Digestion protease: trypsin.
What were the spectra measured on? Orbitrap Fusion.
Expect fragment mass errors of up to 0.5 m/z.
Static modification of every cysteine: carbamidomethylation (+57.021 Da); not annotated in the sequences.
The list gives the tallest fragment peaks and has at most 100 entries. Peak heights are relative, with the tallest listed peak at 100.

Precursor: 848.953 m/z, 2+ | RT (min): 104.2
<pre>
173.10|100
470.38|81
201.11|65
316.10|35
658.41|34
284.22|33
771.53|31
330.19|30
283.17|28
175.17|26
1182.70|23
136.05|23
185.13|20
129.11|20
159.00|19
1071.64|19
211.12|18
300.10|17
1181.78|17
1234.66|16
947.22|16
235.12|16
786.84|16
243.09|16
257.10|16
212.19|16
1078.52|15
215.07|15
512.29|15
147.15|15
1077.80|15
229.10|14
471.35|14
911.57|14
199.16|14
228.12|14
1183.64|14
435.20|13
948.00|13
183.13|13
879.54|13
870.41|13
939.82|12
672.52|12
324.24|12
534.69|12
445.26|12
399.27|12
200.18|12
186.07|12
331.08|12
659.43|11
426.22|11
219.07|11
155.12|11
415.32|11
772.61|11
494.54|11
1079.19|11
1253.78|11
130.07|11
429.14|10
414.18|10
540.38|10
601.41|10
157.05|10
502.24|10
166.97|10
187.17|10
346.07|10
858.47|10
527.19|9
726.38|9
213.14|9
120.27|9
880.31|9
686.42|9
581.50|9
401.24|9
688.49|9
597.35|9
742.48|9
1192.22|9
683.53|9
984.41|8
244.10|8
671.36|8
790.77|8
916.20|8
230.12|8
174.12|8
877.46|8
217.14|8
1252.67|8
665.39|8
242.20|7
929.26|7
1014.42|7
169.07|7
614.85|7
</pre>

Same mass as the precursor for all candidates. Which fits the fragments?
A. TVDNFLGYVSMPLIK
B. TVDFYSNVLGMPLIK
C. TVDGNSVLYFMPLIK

Option B. In terms of matched b and y ions, the counts are 6 for A, 11 for B and 7 for C.

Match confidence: 99%
Peak identities: 147.15 -> y1, 470.38 -> y4, 601.41 -> y5, 658.41 -> y6, 771.53 -> y7, 1071.64 -> y10, 1234.66 -> y11, 201.11 -> b2, 316.10 -> b3, 129.11 -> y1-H2O, 242.20 -> y2-H2O, 183.13 -> b2-H2O, 445.26 -> b4-H2O, 1078.52 -> b10-H2O, 173.10 -> a2, 435.20 -> a4, 136.05 -> immonium Y, 471.35 -> y4 iso1, 659.43 -> y6 iso1, 772.61 -> y7 iso1